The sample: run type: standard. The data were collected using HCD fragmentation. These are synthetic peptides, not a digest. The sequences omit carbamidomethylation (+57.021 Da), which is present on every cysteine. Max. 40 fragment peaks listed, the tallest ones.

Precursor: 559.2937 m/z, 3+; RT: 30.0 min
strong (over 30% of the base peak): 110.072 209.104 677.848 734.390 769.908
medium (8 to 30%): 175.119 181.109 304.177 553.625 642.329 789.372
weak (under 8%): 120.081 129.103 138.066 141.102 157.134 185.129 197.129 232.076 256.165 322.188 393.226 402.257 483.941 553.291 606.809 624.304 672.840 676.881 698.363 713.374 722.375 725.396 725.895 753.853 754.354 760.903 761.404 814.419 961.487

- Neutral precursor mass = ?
  Subtract 1.00728 from the m/z and multiply the result by 3: 1674.859 Da.

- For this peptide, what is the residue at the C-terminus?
  It is arginine (R).

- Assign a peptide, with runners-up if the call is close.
  HAIAASFFTAQEARR [very strong]

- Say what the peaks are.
  110.072: imm. H, 120.081: imm. F, 157.134: int(AI-CO), 175.119: y1, 181.109: a2, 185.129: int(AI), 209.104: b2, 256.165: int(AIA), 304.177: b3-H2O, 322.188: b3, 393.226: b4, 402.257: y3, 553.291: prec-H2O(3+), 553.625: prec-H2O(3+) isotope, 606.809: y10(2+), 642.329: y11(2+), 677.848: y12(2+), 698.363: b7, 713.374: y6-NH3, 734.390: y13(2+), 760.903: y14-H2O(2+), 761.404: y14-H2O(2+) isotope, 769.908: y14(2+), 814.419: y7-NH3, 961.487: y8-NH3

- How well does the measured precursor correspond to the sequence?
  The m/z should be 559.2936 in theory, so the error is +0.1 ppm.

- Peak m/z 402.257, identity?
  The ion observed at m/z 402.257 is y3. It represents the last 3 residues (ARR), charge 1+.

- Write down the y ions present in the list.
  y1, y3, y10, y11, y12, y13 and y14.

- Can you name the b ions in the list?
  b2, b3, b4 and b7.